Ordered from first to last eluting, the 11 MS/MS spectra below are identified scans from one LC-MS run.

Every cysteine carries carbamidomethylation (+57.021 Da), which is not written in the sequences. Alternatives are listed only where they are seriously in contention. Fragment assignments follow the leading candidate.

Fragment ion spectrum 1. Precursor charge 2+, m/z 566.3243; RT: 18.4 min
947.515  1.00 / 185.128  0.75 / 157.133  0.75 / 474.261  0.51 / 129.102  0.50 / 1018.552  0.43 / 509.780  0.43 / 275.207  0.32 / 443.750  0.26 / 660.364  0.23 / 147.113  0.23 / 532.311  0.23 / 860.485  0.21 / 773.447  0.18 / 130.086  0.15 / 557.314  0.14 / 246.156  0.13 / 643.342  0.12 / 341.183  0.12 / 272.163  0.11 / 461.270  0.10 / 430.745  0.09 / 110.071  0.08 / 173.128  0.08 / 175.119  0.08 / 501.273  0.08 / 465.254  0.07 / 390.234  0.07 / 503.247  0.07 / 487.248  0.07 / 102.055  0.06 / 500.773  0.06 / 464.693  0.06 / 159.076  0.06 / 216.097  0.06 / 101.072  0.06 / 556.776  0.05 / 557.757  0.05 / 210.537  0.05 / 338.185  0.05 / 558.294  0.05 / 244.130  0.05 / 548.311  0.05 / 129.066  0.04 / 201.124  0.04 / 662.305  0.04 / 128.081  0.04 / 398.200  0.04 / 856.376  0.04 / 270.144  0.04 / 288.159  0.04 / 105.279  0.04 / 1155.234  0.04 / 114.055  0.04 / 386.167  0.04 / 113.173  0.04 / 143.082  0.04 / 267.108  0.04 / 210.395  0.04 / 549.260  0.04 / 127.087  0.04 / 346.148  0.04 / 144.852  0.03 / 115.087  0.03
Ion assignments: 101.072 Imm-Q, 115.087 int(AA-CO), 129.102 y1-H2O, 130.086 y1-NH3, 143.082 int(AA), 147.113 y1, 157.133 a2, 159.076 int(AS), 173.128 int(SL-CO), 185.128 b2, 201.124 int(SL), 244.130 int(DK), 272.163 b3, 275.207 y2, 341.183 b4-H2O, 386.167 int(QAAD), 390.234 y3, 430.745 y8^2+, 461.270 y4, 465.254 y9-H2O^2+, 474.261 y9^2+, 500.773 y10-H2O^2+, 501.273 y10-H2O^2+ isotope, 509.780 y10^2+, 532.311 y5, 557.314 precursor-H2O^2+, 643.342 y6-NH3, 660.364 y6, 773.447 y7, 860.485 y8, 947.515 y9, 1018.552 y10
Sequences that fit: {"IASSLQAADKK": "99%"}
PTMs: none
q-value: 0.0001
Source protein: Uncharacterized protein (AXG93_3384s1240, A0A176WEL9)
Precursor neutral mass: 1130.634 Da

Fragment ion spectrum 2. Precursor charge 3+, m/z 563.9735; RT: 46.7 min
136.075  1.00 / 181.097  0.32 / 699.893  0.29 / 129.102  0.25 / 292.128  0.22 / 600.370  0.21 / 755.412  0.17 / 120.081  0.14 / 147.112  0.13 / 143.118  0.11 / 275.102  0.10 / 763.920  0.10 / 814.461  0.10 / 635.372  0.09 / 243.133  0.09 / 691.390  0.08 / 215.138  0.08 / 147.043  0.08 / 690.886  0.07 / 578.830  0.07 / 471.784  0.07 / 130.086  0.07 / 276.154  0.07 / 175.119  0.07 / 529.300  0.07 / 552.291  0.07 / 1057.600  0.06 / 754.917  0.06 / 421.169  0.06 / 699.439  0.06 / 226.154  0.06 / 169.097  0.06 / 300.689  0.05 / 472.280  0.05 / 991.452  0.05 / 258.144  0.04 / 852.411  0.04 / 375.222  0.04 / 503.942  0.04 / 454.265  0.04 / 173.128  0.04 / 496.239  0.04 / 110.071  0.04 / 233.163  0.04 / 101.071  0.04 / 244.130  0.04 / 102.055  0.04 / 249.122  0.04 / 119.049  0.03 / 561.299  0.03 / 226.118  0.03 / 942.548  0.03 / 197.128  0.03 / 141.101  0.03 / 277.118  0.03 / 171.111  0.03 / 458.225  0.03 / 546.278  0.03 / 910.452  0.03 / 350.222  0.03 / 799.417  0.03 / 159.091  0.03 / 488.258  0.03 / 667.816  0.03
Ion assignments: 101.071 Imm-Q, 102.055 Imm-E, 129.102 y1-H2O, 130.086 y1-NH3, 136.075 Imm-Y, 147.112 y1, 197.128 int(VP), 215.138 int(EL-CO), 226.154 int(PK), 243.133 int(EL), 244.130 int(DK), 258.144 y2-H2O, 275.102 b2-NH3, 276.154 y2, 292.128 b2, 300.689 y5^2+, 350.222 y6^2+, 375.222 y3, 421.169 b3, 454.265 int(PKVE), 458.225 int(VDKD), 471.784 y8^2+, 496.239 b8^2+, 529.300 y9^2+, 578.830 y10^2+, 600.370 y5, 635.372 y11^2+, 690.886 y12-H2O^2+, 691.390 y12-H2O^2+ isotope, 699.439 y6, 699.893 y12^2+, 754.917 y13-H2O^2+, 755.412 y13-NH3^2+, 763.920 y13^2+, 814.461 y7, 942.548 y8
Sequences that fit: {"YQELVDKDVPKVEK": "99%"}
PTMs: none
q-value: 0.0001
Precursor neutral mass: 1688.899 Da

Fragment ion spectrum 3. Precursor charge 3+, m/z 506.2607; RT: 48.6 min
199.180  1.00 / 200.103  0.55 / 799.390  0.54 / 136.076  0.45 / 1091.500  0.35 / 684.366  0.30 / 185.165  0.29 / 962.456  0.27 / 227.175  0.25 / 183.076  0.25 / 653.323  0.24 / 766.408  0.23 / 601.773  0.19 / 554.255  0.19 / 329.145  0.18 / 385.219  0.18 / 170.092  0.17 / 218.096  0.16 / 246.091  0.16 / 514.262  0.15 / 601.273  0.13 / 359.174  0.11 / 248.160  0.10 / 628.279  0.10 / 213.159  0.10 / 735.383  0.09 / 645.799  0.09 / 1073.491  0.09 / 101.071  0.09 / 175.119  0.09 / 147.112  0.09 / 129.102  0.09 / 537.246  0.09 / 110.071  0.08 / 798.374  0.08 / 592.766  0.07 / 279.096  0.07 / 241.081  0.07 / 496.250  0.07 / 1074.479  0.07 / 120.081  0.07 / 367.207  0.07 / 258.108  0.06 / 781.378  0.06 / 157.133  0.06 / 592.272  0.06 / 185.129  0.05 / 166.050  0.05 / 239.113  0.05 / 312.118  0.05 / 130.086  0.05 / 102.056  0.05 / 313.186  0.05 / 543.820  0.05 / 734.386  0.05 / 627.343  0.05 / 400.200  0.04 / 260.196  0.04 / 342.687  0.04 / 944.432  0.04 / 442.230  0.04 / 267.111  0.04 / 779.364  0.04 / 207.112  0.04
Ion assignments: 101.071 Imm-Q, 102.056 Imm-E, 110.071 Imm-H, 129.102 y1-H2O, 130.086 y1-NH3, 136.076 Imm-Y, 147.112 y1, 157.133 int(IA-CO), 185.129 int(IA), 199.180 a2, 200.103 int(AQ), 227.175 b2, 239.113 int(HT), 248.160 y2, 258.108 int(QE), 267.111 int(EH), 279.096 int(YD), 313.186 int(IAQ), 329.145 int(AQE), 342.687 y6^2+, 367.207 y3-H2O, 385.219 y3, 400.200 y7^2+, 442.230 int(IAQE), 496.250 y4-H2O, 514.262 y4, 537.246 y9-H2O^2+, 601.273 y10-H2O^2+, 601.773 y10-NH3^2+, 627.343 y5, 645.799 y11^2+, 684.366 y6, 781.378 y7-H2O, 799.390 y7, 962.456 y8, 1073.491 y9-H2O, 1074.479 y9-NH3, 1091.500 y9
Sequences that fit: {"IIAQEYDGLEHTK": "99%"}
PTMs: none
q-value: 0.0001
Source protein: O-methyltransferase domain-containing protein (Mp_5g06850, A0AAF6BFQ5)
Precursor neutral mass: 1515.760 Da

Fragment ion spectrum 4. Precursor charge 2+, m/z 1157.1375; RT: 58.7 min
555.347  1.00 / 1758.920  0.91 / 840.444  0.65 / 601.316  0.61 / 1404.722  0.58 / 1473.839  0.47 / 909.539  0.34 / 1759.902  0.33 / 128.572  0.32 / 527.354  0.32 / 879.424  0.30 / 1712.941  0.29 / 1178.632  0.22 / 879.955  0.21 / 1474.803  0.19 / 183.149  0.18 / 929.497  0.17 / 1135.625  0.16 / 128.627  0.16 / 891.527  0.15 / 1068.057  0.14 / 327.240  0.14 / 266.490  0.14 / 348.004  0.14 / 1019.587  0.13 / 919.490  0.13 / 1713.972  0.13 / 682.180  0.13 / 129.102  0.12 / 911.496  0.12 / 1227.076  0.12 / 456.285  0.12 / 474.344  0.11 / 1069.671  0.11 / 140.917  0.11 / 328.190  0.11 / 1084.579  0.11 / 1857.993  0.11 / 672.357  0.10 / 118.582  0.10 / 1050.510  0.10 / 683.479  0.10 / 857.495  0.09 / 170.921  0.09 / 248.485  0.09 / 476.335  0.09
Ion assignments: 129.102 y1-H2O, 327.240 b3, 456.285 b4, 527.354 a5, 555.347 b5, 601.316 y5, 672.357 y6, 840.444 y8, 879.955 y17^2+, 891.527 b8-H2O, 909.539 b8, 911.496 y9, 929.497 y18^2+, 1084.579 y21-NH3^2+, 1135.625 b10, 1178.632 y12, 1404.722 y14, 1473.839 b14, 1712.941 b17, 1758.920 y17, 1857.993 y18
Sequences that fit: {"KVVEVPKEPEPVAAPAAPVEEK": "90%"}
PTMs: none
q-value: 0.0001
Precursor neutral mass: 2312.260 Da

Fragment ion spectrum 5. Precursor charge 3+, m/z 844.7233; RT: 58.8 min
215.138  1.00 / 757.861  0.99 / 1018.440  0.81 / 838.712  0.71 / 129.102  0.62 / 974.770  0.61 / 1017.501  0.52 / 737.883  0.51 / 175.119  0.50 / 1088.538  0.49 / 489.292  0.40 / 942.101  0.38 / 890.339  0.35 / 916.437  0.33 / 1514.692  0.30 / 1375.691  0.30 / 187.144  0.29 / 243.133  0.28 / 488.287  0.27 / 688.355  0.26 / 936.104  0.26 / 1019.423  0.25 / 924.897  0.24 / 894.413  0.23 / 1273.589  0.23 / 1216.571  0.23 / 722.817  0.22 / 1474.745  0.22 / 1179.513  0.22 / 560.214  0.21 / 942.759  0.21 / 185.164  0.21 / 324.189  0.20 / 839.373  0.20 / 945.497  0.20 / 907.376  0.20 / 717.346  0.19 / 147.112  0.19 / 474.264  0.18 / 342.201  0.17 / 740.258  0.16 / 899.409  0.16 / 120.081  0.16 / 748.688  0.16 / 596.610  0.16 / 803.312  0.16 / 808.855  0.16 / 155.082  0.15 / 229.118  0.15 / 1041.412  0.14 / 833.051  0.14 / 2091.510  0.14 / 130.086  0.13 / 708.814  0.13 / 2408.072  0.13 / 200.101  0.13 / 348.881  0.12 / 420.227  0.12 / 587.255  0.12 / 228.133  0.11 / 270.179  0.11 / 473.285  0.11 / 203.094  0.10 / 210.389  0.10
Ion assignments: 175.119 y1, 200.101 int(GAA), 474.264 y4, 560.214 b4, 717.346 y6, 722.817 b14^2+, 748.688 y22^3+, 757.861 y16^2+, 803.312 b6, 808.855 b16^2+, 838.712 precursor-H2O^3+, 890.339 b7, 899.409 y8-NH3, 916.437 y8, 1017.501 y9, 1018.440 b8, 1088.538 y10, 1179.513 b23^2+, 1216.571 y12, 1273.589 y13, 1514.692 y16
Sequences that fit: {"[Acetyl]-MDRDWGSKPGSGGAATAQNEAIDR": "99%"}
PTMs: acetylation on the N-terminus
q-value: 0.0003
Source protein: Matrin-type domain-containing protein (AXG93_4360s1150, A0A176W311)
Precursor neutral mass: 2531.148 Da

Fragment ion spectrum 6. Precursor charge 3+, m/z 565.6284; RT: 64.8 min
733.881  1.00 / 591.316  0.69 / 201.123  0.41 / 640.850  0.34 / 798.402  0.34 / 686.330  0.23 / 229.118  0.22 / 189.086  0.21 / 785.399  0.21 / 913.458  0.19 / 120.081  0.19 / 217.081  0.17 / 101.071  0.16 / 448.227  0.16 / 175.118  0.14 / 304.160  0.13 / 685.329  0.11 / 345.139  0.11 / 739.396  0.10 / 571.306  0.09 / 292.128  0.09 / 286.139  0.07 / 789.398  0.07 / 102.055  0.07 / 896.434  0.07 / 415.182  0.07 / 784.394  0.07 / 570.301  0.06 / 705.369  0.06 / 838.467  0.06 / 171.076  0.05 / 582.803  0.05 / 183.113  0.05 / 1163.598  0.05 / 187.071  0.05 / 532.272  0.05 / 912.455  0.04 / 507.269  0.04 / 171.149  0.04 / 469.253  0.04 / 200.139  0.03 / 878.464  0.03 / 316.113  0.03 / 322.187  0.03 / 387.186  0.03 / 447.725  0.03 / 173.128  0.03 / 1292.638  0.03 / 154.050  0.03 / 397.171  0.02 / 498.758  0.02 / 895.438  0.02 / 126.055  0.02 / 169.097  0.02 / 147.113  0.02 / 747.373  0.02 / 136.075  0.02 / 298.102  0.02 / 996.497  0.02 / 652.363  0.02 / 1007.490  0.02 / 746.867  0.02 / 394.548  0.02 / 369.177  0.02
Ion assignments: 102.055 Imm-E, 169.097 int(PA), 175.118 y1, 187.071 int(EG), 201.123 a2, 229.118 b2, 286.139 b3, 298.102 int(EGE-H2O), 304.160 y2, 316.113 int(EGE), 387.186 a4, 397.171 b4-H2O, 415.182 b4, 498.758 y8-NH3^2+, 507.269 y8^2+, 532.272 y4, 582.803 y10-NH3^2+, 591.316 y10^2+, 640.850 y11^2+, 705.369 y12^2+, 733.881 y13^2+, 789.398 y14-H2O^2+, 798.402 y14^2+, 1163.598 b11
Sequences that fit: {"VEGEVPAPLRDVEER": "99%"}
PTMs: none
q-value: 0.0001
Source protein: Uncharacterized protein (AXG93_4324s1290, A0A176W1P3)
Precursor neutral mass: 1693.863 Da

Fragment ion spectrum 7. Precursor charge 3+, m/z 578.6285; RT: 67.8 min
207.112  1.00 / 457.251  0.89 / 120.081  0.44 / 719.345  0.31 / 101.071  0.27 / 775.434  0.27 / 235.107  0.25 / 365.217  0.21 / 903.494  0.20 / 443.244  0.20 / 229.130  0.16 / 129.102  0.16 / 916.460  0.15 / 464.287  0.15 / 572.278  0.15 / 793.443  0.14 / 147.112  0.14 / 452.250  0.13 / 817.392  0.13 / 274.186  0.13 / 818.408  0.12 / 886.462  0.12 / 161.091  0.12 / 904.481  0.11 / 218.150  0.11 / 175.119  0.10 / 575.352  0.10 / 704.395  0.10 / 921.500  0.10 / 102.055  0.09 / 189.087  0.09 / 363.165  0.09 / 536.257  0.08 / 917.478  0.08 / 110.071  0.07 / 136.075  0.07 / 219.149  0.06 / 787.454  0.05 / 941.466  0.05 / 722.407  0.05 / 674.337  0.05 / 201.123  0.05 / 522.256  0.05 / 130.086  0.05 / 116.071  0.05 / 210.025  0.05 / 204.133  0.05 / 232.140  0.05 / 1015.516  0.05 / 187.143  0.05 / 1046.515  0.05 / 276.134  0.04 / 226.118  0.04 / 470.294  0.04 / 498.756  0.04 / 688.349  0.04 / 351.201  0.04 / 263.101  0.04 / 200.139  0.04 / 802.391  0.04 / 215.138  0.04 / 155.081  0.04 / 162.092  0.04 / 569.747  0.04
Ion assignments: 101.071 Imm-Q, 102.055 Imm-E, 120.081 Imm-F, 161.091 a2, 175.119 y1, 189.087 b2, 229.130 y4^2+, 232.140 y2, 457.251 y4, 470.294 int(KIEV), 572.278 y5, 688.349 b6, 719.345 y6, 817.392 b7, 818.408 y7, 916.460 b8, 917.478 y8, 1046.515 y9
Sequences that fit: {"TSEEKIEVVFDPQGR": "99%"}
PTMs: none
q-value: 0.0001
Precursor neutral mass: 1732.864 Da

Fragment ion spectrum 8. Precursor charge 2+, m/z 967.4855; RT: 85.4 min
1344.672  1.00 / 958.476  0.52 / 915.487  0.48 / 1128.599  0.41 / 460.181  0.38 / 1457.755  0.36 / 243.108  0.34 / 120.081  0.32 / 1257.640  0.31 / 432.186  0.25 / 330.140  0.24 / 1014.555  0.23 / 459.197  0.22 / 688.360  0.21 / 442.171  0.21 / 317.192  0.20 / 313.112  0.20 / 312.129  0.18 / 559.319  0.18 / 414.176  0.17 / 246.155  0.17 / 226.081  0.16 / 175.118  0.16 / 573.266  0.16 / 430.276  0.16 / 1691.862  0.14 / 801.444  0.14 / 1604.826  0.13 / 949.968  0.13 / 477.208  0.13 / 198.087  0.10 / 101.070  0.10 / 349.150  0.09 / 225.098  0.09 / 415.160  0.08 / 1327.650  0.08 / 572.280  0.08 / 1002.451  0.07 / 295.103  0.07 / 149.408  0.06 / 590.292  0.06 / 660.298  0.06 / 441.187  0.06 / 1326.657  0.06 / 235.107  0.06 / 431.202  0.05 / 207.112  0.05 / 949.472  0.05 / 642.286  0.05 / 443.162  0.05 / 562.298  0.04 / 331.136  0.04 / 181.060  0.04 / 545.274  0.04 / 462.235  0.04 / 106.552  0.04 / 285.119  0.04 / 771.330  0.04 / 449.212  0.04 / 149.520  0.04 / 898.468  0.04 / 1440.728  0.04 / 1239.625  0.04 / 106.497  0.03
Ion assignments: 101.070 a1, 120.081 Imm-F, 175.118 y1, 207.112 int(SF-CO), 225.098 b2-H2O, 226.081 b2-NH3, 235.107 int(SF), 243.108 b2, 246.155 y2, 312.129 b3-H2O, 313.112 b3-NH3, 317.192 y3, 330.140 b3, 349.150 int(NSF), 430.276 y4, 449.212 a4, 459.197 b4-H2O, 460.181 b4-NH3, 462.235 int(NSFL), 477.208 b4, 559.319 y5, 562.298 a5, 572.280 b5-H2O, 573.266 b5-NH3, 590.292 b5, 660.298 b6-NH3, 688.360 y6, 801.444 y7, 898.468 y8-NH3, 915.487 y8, 958.476 precursor-H2O^2+, 1002.451 b9-NH3, 1014.555 y9, 1128.599 y10, 1239.625 y11-H2O, 1257.640 y11, 1326.657 y12-H2O, 1327.650 y12-NH3, 1344.672 y12, 1440.728 y13-NH3, 1457.755 y13, 1604.826 y14, 1691.862 y15
Sequences that fit: {"QNSFLSENVNLEELAAR": "99%"}
PTMs: none
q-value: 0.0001
Precursor neutral mass: 1932.956 Da

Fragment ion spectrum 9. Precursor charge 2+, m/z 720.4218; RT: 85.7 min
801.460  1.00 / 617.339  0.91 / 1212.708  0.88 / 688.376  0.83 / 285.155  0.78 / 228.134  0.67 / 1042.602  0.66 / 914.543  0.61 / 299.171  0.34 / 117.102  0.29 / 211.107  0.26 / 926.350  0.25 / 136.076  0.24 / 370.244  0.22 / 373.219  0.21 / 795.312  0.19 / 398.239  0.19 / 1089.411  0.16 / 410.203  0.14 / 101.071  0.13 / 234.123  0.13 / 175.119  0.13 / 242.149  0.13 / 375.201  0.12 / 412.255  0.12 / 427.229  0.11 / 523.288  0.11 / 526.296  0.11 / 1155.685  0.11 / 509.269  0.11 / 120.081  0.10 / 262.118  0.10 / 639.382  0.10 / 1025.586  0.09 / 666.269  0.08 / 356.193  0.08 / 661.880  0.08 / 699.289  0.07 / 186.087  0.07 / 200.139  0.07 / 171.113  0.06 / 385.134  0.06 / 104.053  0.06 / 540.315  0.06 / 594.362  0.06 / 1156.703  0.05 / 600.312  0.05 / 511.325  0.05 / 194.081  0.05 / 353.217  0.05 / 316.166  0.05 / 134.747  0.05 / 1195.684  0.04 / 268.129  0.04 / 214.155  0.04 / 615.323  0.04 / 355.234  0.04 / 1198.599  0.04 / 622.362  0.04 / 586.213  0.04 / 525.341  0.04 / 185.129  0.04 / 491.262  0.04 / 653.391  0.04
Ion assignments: 101.071 Imm-Q, 120.081 Imm-F, 171.113 int(GL), 175.119 y1, 185.129 int(LA), 186.087 int(QG), 200.139 a2, 211.107 b2-NH3, 214.155 int(LQ-CO), 228.134 b2, 242.149 int(LQ), 268.129 b3-NH3, 285.155 b3, 299.171 int(QGL), 316.166 int(APF), 355.234 int(LQI), 356.193 y3-NH3, 370.244 a4, 373.219 y3, 398.239 b4, 412.255 int(GLQI), 427.229 int(QGLQ), 509.269 b5-NH3, 526.296 b5, 600.312 y5-NH3, 617.339 y5, 639.382 b6, 661.880 y12-H2O^2+, 688.376 y6, 801.460 y7, 914.543 y8, 1042.602 y9, 1155.685 y10, 1195.684 y11-NH3, 1212.708 y11
Sequences that fit: {"VQGLQILAPFPTR": "99%"}
PTMs: none
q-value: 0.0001
Precursor neutral mass: 1438.829 Da

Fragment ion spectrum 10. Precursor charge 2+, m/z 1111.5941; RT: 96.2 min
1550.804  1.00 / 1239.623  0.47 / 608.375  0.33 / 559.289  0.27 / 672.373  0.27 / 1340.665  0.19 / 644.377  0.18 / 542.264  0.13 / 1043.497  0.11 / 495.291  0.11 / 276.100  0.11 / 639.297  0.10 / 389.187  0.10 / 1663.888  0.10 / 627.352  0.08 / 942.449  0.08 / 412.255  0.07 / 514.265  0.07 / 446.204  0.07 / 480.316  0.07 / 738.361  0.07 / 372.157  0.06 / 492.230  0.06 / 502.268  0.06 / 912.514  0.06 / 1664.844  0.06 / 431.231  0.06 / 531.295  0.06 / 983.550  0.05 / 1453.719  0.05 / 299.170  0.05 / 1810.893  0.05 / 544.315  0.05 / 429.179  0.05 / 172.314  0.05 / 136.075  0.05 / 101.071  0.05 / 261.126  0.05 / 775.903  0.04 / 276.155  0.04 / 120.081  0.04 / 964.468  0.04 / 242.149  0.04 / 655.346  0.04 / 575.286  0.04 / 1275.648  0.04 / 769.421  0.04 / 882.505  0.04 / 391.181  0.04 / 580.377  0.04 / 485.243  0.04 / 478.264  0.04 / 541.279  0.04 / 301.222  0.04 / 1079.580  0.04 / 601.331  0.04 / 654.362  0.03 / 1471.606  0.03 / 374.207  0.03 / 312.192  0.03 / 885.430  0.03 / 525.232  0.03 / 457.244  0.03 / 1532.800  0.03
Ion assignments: 101.071 Imm-Q, 120.081 Imm-F, 242.149 int(IQ), 261.126 int(M[Oxidation]L), 276.100 int(QM[Oxidation]), 276.155 y2, 299.170 int(GIQ), 312.192 int(PIT), 389.187 int(IQM[Oxidation]), 391.181 y3, 412.255 b4, 446.204 int(GIQM[Oxidation]), 492.230 y4, 495.291 b5-CH4SO, 502.268 int(IQM[Oxidation]L), 531.295 a5, 541.279 b5-H2O, 542.264 b5-NH3, 559.289 b5, 601.331 int(PVTGFV), 608.375 b6-CH4SO, 639.297 y5, 644.377 a6, 654.362 b6-H2O, 655.346 b6-NH3, 672.373 b6, 738.361 y6, 769.421 b7, 775.903 y14^2+, 882.505 b8, 885.430 y7, 942.449 y8, 983.550 b9, 1043.497 y9, 1239.623 y11, 1340.665 y12, 1532.800 y14-H2O, 1550.804 y14, 1663.888 y15
Sequences that fit: {"LGIQM[Oxidation]LPITPVTGFVFTDEK": "99%"}
PTMs: oxidation on M5
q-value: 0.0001
Precursor neutral mass: 2221.174 Da

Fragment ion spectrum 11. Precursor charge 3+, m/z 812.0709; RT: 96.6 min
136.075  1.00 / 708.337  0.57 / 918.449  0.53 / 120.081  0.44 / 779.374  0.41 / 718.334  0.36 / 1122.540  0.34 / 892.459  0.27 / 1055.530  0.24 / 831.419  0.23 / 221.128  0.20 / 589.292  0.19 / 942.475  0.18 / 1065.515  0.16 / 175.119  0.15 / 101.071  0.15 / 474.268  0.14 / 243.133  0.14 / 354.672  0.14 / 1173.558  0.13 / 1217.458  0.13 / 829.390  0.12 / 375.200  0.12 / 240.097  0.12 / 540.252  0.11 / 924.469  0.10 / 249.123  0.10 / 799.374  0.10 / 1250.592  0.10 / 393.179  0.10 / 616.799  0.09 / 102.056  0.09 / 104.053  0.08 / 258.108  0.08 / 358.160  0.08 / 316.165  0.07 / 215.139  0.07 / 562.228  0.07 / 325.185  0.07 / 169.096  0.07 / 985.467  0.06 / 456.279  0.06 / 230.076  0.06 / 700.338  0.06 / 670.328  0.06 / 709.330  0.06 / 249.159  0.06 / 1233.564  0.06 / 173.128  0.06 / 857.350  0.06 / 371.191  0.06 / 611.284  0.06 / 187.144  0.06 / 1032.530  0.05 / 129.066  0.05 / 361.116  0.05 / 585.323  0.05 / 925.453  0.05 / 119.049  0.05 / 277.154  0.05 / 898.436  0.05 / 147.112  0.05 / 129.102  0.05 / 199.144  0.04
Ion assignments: 101.071 Imm-Q, 102.056 Imm-E, 120.081 Imm-F, 175.119 y1, 187.144 a2, 215.139 b2, 240.097 int(EQ-H2O), 243.133 int(LE), 258.108 int(EQ), 325.185 b3-H2O, 358.160 int(LED), 371.191 int(QLE), 375.200 y3, 456.279 b4, 474.268 y4, 585.323 b5, 589.292 y5, 616.799 y11-H2O^2+, 718.334 y6, 829.390 b7, 831.419 y7, 918.449 y8, 924.469 b8-H2O, 925.453 y16^2+, 942.475 b8, 1065.515 y9, 1122.540 y10, 1233.564 y11-NH3, 1250.592 y11
Sequences that fit: {"LTQLEDELLEQGFSLEDVAER": "99%"}
PTMs: none
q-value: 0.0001
Source protein: CWF21 domain-containing protein (AXG93_517s1310, A0A176VLH2)
Precursor neutral mass: 2433.191 Da
Further peaks fit a co-eluting peptide: TFTFDNMMNDYYIAPAFMDK [z=3] - 147.112 y1, 249.123 b2, 393.179 y3, 611.284 y5, 708.337 y6, 779.374 y7, 857.350 b7, 892.459 y8, 1217.458 b10

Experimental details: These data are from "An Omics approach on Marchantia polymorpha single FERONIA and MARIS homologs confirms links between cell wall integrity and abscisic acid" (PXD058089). The sample was obtained from Marchantia polymorpha. The sample: run type: fraction series; material: thallus with rhizoids; pooled conditions: Tak-1, Tak-2, Mpfer-1, Mpmri-1; extract: strong cation exchange fractionation; fraction: SCX fraction 7. Digestion enzyme: trypsin. Spectra from Q Exactive Plus, fragmentation method HCD.